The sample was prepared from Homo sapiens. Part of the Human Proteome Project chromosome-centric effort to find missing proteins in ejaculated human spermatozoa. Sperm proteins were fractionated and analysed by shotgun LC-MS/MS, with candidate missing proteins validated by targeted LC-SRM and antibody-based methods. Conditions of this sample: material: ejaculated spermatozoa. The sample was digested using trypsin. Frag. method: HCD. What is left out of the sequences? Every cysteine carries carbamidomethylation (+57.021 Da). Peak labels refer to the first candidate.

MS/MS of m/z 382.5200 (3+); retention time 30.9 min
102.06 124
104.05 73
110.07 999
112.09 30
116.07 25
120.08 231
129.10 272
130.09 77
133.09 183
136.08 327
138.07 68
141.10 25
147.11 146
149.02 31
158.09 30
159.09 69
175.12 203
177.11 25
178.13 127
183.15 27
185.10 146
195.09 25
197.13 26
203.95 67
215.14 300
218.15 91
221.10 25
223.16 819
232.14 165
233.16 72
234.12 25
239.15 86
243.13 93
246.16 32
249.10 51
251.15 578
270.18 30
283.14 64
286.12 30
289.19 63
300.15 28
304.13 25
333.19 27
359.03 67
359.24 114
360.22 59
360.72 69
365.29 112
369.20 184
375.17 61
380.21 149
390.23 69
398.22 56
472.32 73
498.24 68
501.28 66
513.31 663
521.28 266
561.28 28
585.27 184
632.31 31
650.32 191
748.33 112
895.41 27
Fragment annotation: {"175.12": "y1", "232.14": "y2", "369.20": "y3", "185.10": "y3(2+)", "498.24": "y4", "585.27": "y5", "748.33": "y6", "895.41": "y7", "251.15": "b2", "398.22": "b3", "561.28": "b4", "158.09": "y1-NH3", "380.21": "b3-H2O", "223.16": "a2", "195.09": "int HG", "102.06": "imm E", "110.07": "imm H", "112.09": "imm R-NH3", "120.08": "imm F", "136.08": "imm Y"}
Peptide call: HLFYSEHGR (99%)
PTMs: none | Chemical formula: C52H72N16O14 | Precursor error: -2.8 ppm | Bond coverage: 7 of 8 | Neutral mass: 1144.538 Da | Order not fixed by the main ion series: H1-L2